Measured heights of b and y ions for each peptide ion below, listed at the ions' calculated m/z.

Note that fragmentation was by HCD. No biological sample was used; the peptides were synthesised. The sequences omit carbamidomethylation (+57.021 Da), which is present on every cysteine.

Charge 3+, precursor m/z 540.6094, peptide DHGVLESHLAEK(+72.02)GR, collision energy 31
127.0502: 3 (b2^2); 175.1190: 85 (y1); 205.0951: 1 (b4^2); 216.6319: 2 (y3^2); 232.1404: 24 (y2); 253.0931: 100 (b2); 310.1146: 25 (b3); 316.6718: 1 (y5^2); 373.2138: 8 (y6^2); 409.1830: 38 (b4);
432.2565: 12 (y3); 438.2039: 50 (b8^2); 441.7432: 18 (y7^2); 485.2592: 24 (y8^2); 494.7460: 17 (b9^2); 522.2671: 42 (b5); 530.2645: 3 (b10^2); 549.7805: 9 (y9^2); 561.2991: 32 (y4); 606.3226: 38 (y10^2);
632.3362: 95 (y5); 651.3097: 9 (b6); 655.8568: 19 (y11^2); 684.3675: 54 (y12^2); 738.3417: 15 (b7); 745.4203: 75 (y6); 875.4006: 4 (b8); 882.4792: 12 (y7); 969.5112: 20 (y8); 1098.5538: 12 (y9)

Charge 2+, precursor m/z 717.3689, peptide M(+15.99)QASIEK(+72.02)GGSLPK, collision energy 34
147.1128: 28 (y1); 244.1656: 100 (y2); 276.1013: 83 (b2); 347.1384: 69 (b3); 357.2496: 11 (y3); 434.1704: 11 (b4); 444.2816: 5 (y4); 501.3031: 12 (y5); 558.3246: 50 (y6); 644.3161: 10 (b12^2);
758.4407: 35 (y7); 887.4833: 65 (y8); 1000.5673: 35 (y9); 1087.5994: 86 (y10); 1158.6365: 80 (y11)

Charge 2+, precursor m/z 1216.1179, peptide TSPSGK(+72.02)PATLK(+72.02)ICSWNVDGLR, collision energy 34
175.1190: 42 (y1); 288.2030: 7 (y2); 345.2245: 100 (y3); 460.2514: 10 (y4); 559.3198: 11 (y5); 630.3093: 6 (b6); 673.3628: 11 (y6); 859.4421: 8 (y7); 946.4741: 15 (y8)

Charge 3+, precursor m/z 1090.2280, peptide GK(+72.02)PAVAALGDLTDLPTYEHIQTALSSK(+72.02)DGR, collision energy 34
175.1190: 24 (y1); 232.1404: 68 (y2); 258.1448: 95 (b2); 355.1976: 19 (b3); 426.2347: 33 (b4); 525.3031: 18 (b5); 596.3402: 15 (b6); 634.3155: 16 (y5); 692.8626: 11 (y12^2); 721.3475: 36 (y6);
757.3839: 19 (y13^2); 834.4316: 32 (y7); 905.4687: 36 (y8); 937.9658: 69 (y16^2); 994.5078: 40 (y17^2); 1006.5164: 53 (y9); 1102.5452: 19 (y19^2); 1134.5750: 97 (y10); 1159.0872: 13 (y20^2); 1245.1113: 25 (y22^2);
1247.6591: 72 (y11); 1301.6534: 13 (y23^2); 1384.7179: 75 (y12); 1513.7605: 48 (y13); 1777.8715: 17 (y15); 1874.9243: 100 (y16)

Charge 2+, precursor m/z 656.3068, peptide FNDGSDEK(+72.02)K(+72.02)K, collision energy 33
147.1128: 16 (y1); 262.1186: 33 (b2); 347.2289: 47 (y2); 377.1456: 13 (b3); 396.2109: 1 (y5^2); 434.1670: 1 (b4); 439.7269: 1 (y6^2); 468.2376: 1 (y7^2); 525.7511: 1 (y8^2); 547.3450: 29 (y3);
582.7726: 2 (y9^2); 636.2260: 1 (b6); 676.3876: 25 (y4); 765.2686: 2 (b7); 791.4146: 36 (y5); 878.4465: 29 (y6); 935.4680: 65 (y7); 965.3847: 2 (b8); 1050.4950: 100 (y8); 1164.5378: 25 (y9)

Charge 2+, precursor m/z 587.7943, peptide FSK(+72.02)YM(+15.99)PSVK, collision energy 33
147.1128: 31 (y1); 235.1077: 11 (b2); 246.1812: 16 (y2); 289.1544: 2 (y5^2); 333.2133: 22 (y3); 430.2660: 100 (y4); 435.2238: 12 (b3); 470.7440: 17 (y7^2); 514.2601: 12 (y8^2); 577.3014: 26 (y5);
740.3647: 80 (y6); 745.3225: 3 (b5); 940.4808: 31 (y7); 1027.5128: 32 (y8)

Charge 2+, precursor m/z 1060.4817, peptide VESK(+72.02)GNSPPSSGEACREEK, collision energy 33
229.1183: 62 (b2); 316.1503: 56 (b3); 774.3628: 100 (b7); 1328.5964: 72 (b13)

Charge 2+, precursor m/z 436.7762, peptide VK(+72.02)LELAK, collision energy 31
147.1128: 42 (y1); 218.1499: 20 (y2); 271.6629: 1 (b4^2); 300.1918: 47 (b2); 331.2340: 25 (y3); 387.2420: 10 (y6^2); 413.2758: 6 (b3); 460.2766: 13 (y4); 542.3184: 7 (b4); 573.3607: 100 (y5);
655.4025: 3 (b5); 726.4396: 1 (b6); 773.4767: 63 (y6)

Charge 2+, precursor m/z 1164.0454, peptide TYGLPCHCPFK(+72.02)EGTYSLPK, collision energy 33
147.1128: 15 (y1); 244.1656: 100 (y2); 265.1183: 23 (b2); 322.1397: 54 (b3); 357.2496: 10 (y3); 435.2238: 4 (b4); 444.2816: 5 (y4); 607.3450: 5 (y5); 765.4141: 7 (y7); 894.4567: 4 (y8);
1094.5729: 4 (y9); 1338.6940: 22 (y11)

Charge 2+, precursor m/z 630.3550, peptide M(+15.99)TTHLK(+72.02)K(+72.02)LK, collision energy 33
147.1128: 84 (y1); 249.0903: 55 (b2); 260.1969: 46 (y2); 350.1380: 15 (b3); 455.7896: 72 (y6^2); 460.3130: 44 (y3); 487.1969: 24 (b4); 500.7602: 11 (b7^2); 506.3135: 71 (y7^2); 556.8373: 29 (y8^2);
600.2810: 22 (b5); 660.4291: 83 (y4); 773.5131: 100 (y5); 800.3971: 57 (b6); 910.5720: 87 (y6); 1000.5132: 61 (b7); 1011.6197: 81 (y7); 1112.6674: 10 (y8); 1113.5973: 19 (b8)

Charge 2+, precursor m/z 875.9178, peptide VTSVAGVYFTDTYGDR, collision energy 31
175.1190: 50 (y1); 201.1234: 31 (b2); 288.1554: 8 (b3); 290.1459: 3 (y2); 347.1674: 4 (y3); 387.2238: 3 (b4); 458.2609: 7 (b5); 487.7143: 3 (y8^2); 510.2307: 9 (y4); 515.2824: 13 (b6);
611.2784: 27 (y5); 647.2910: 1 (y11^2); 726.3053: 11 (y6); 777.4141: 1 (b8); 827.3530: 24 (y7); 974.4214: 43 (y8); 1025.5303: 5 (b10); 1137.4847: 100 (y9); 1140.5571: 1 (b11); 1236.5531: 22 (y10);
1293.5746: 71 (y11); 1364.6117: 38 (y12); 1463.6802: 8 (y13); 1550.7122: 6 (y14)

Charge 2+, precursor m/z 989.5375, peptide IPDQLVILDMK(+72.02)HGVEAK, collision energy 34
147.1128: 12 (y1); 211.1441: 6 (b2); 218.1499: 13 (y2); 326.1711: 13 (b3); 347.1925: 9 (y3); 454.2296: 100 (b4); 503.2824: 32 (y5); 567.3137: 25 (b5); 640.3413: 50 (y6); 666.3821: 36 (b6);
766.9107: 6 (b13^2); 779.4662: 20 (b7); 816.4449: 3 (b14^2); 840.4574: 18 (y7); 932.9955: 12 (y16^2); 971.4979: 32 (y8); 1007.5771: 4 (b9); 1086.5248: 40 (y9); 1199.6089: 72 (y10); 1312.6930: 85 (y11);
1411.7614: 55 (y12); 1475.7926: 3 (b12); 1524.8455: 20 (y13); 1767.9309: 8 (y15)

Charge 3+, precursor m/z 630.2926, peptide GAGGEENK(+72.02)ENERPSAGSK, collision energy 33
129.0659: 36 (b2); 147.1128: 12 (y1); 181.6053: 7 (y4^2); 186.0873: 16 (b3); 234.1448: 9 (y2); 243.1088: 7 (b4); 273.6477: 1 (y6^2); 291.1663: 12 (y3); 351.6983: 4 (y7^2); 362.2034: 6 (y4);
372.1514: 5 (b5); 416.2196: 6 (y8^2); 473.2411: 24 (y9^2); 537.7623: 47 (y10^2); 546.2882: 26 (y6); 637.8204: 48 (y11^2); 694.8419: 86 (y12^2); 702.3893: 12 (y7); 759.3632: 94 (y13^2); 823.8845: 32 (y14^2);
831.4319: 6 (y8); 852.3952: 34 (y15^2); 871.8824: 12 (b17^2); 880.9059: 100 (y16^2); 945.4749: 18 (y9); 1074.5175: 25 (y10); 1274.6335: 7 (y11); 1388.6764: 5 (y12)

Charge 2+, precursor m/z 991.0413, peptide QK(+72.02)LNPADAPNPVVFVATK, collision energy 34
147.1128: 20 (y1); 248.1605: 23 (y2); 319.1976: 30 (y3); 329.1819: 91 (b2); 418.2660: 22 (y4); 442.2660: 53 (b3); 536.3135: 5 (y10^2); 556.3090: 18 (b4); 565.3344: 39 (y5); 609.8093: 4 (b11^2);
664.4028: 22 (y6); 713.3904: 9 (y14^2); 724.3988: 4 (b6); 860.5240: 51 (y8); 910.4629: 11 (b8); 1071.6198: 99 (y10); 1121.5586: 7 (b10); 1142.6569: 38 (y11); 1257.6837: 26 (y12); 1328.7208: 11 (y13);
1425.7737: 100 (y14); 1539.8165: 24 (y15); 1652.9006: 14 (y16)